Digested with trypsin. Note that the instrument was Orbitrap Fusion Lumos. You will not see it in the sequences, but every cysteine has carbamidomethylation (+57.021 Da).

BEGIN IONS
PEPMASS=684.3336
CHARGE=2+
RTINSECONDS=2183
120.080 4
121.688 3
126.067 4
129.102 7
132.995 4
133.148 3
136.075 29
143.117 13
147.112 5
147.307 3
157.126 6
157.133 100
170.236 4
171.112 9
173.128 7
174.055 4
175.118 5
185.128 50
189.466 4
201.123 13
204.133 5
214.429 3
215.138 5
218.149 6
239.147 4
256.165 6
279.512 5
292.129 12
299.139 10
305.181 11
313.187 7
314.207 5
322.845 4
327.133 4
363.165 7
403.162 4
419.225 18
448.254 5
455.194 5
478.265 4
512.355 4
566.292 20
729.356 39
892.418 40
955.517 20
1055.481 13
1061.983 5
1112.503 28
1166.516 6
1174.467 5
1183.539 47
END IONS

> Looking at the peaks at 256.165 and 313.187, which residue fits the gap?
gap=57.022; residue=glycine (G); residue mass=57.021

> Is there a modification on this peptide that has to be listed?
No, there is none to report.

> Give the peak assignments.
147.112 = y1; 218.149 = y2; 305.181 = y3; 419.225 = y4; 566.292 = y5; 729.356 = y6; 892.418 = y7; 1055.481 = y8; 1112.503 = y9; 1183.539 = y10; 185.128 = b2; 256.165 = b3; 313.187 = b4; 129.102 = y1-H2O; 201.123 = y2-NH3; 1166.516 = y10-NH3; 157.133 = a2; 292.129 = int AGY; 299.139 = int YY-CO; 327.133 = int YY; 455.194 = int AGYY; 120.080 = Imm-F; 136.075 = Imm-Y

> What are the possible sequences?
1. AIAGYYYFNSAK | 99%